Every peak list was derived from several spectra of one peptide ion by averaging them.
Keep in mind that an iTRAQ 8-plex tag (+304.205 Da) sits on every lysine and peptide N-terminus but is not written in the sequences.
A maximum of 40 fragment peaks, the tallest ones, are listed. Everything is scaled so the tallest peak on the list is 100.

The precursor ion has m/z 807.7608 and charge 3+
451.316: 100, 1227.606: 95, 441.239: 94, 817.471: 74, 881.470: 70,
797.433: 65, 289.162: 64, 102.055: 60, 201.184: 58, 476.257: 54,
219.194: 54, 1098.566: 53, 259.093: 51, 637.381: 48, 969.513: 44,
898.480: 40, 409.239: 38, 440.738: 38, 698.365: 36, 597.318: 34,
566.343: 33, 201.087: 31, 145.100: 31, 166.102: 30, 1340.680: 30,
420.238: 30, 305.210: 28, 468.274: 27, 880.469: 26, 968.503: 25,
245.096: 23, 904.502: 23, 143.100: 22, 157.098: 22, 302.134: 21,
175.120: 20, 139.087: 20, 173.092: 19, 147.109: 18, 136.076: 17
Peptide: YETVTAEELLSPM(+15.99)ADK, probability 0.99
Modified residues: oxidation on M13
Chemical formula: C92[13C]14H173N23[15N]2O36S
Explained intensity: 74%
Backbone bonds with an ion: 14 of 15
Source protein: Respiratory nitrate reductase 1 alpha chain (narG, P09152)
Residues: 621-636
Assignments: E immonium 102.055; Y immonium 136.076; TA-CO internal 145.100; TA internal 173.092; AE internal 201.087; PM(+15.99) internal 245.096; EE internal 259.093; TAE internal 302.134; tag ion 305.210; y5-CH4SO++ 409.239; y5++ 441.239; y1+ 451.316; b1+ 468.274; y2+ 566.343; b2+ 597.318; y3+ 637.381; b3+ 698.365; b4+ 797.433; y5-CH4SO+ 817.471; b5-H2O+ 880.469; y5+ 881.470; b5+ 898.480; y6-CH4SO+ 904.502; y6+ 968.503; b6+ 969.513; b7+ 1098.566; b8+ 1227.606; b9+ 1340.680

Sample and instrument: This sample is of Escherichia coli origin. Fragmentation was carried out by HCD.